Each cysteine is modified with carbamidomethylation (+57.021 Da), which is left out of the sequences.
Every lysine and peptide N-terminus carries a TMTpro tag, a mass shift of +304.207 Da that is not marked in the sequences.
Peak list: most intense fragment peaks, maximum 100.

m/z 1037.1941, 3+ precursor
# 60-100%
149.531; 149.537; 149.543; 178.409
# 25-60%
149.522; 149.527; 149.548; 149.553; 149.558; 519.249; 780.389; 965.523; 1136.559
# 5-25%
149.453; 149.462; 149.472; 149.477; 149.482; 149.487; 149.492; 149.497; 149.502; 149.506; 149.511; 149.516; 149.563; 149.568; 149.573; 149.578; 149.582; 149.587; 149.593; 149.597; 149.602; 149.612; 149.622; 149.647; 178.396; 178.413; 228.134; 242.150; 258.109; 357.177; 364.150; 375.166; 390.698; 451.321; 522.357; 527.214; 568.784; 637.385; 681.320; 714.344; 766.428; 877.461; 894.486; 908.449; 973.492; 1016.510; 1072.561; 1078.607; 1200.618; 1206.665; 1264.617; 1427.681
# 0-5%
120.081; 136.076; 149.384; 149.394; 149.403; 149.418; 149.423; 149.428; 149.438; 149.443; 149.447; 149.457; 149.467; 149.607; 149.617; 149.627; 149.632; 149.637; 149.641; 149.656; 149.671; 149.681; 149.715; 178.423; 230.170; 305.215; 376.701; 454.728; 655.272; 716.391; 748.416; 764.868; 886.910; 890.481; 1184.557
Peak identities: [(120.081, "imm(F)"), (136.076, "imm(Y)"), (305.215, "whole tag"), (357.177, "int. VQE"), (364.150, "int. TFD"), (451.321, "y1"), (522.357, "y2"), (527.214, "int. YTFD"), (637.385, "y3"), (681.320, "b3"), (716.391, "b4-CH4SO"), (748.416, "y4-H2O"), (766.428, "y4"), (780.389, "b4"), (877.461, "y5-NH3"), (894.486, "y5"), (908.449, "b5"), (965.523, "y6"), (973.492, "b6-CH4SO"), (1072.561, "b7-CH4SO"), (1078.607, "y7"), (1136.559, "b7"), (1200.618, "b8-CH4SO"), (1206.665, "y8"), (1264.617, "b8"), (1427.681, "b9")]
Interpretation: NM[Oxidation]DVQEVQYTFDLQLAQEDAK - 99%
Backbone bonds with an ion: 14 of 20
From protein: G/T mismatch-specific thymine DNA glycosylase (TDG, Q13569)
Residues: 305-325
Taxon: Homo sapiens
Order not shown by the fragments: N1-D3, E6-V7, T10-L13

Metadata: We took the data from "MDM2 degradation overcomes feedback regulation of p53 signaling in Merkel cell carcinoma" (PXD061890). The sample was obtained from Homo sapiens. The protein sample was treated with trypsin for digestion. The peptide ions were fragmented by HCD; the mass spectrometer was Orbitrap Fusion Lumos.